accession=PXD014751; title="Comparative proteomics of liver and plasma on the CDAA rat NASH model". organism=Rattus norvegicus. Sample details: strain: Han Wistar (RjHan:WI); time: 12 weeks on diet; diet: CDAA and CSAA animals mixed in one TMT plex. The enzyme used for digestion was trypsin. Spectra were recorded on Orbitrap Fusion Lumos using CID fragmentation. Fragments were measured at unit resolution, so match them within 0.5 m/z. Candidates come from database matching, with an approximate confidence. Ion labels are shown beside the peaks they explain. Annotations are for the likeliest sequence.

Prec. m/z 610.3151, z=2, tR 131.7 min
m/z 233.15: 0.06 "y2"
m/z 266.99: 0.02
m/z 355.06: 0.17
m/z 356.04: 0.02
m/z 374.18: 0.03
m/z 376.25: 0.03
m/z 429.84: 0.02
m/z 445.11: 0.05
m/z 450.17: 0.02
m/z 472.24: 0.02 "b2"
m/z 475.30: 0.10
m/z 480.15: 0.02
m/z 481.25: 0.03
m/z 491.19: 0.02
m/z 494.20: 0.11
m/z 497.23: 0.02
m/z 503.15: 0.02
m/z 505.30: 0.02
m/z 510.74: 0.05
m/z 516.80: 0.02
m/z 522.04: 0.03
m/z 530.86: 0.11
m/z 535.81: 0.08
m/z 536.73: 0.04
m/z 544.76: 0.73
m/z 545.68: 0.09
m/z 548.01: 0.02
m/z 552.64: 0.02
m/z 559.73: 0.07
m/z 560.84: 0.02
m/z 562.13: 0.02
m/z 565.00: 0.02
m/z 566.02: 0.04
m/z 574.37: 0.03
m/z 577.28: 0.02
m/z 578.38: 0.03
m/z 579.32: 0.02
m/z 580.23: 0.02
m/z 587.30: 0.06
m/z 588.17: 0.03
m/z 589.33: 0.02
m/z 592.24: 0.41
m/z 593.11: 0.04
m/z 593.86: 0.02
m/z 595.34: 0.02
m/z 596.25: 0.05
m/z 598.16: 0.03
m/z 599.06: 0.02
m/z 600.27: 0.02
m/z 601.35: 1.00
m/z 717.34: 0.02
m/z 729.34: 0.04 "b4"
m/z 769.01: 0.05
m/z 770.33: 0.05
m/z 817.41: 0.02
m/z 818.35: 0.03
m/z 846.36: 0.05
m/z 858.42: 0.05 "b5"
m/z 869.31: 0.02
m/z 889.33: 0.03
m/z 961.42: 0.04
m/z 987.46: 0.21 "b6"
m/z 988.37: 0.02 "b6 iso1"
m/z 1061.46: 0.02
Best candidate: (+229.16)-EIEQEETL, high, 95%
Modifications: a TMT 6/10/11-plex tag on the N-terminus | Calculated monoisotopic mass: 1218.6183 Da | Bonds covered: 4 of 7 | From protein: Similar to growth arrest-specific protein 2-mouse (Predicted), isoform CRA_b (Gas2, A6JBH5) | Protein positions: 173-180 | Taxon: Rattus norvegicus | Peptide ends: one end was not made by the enzyme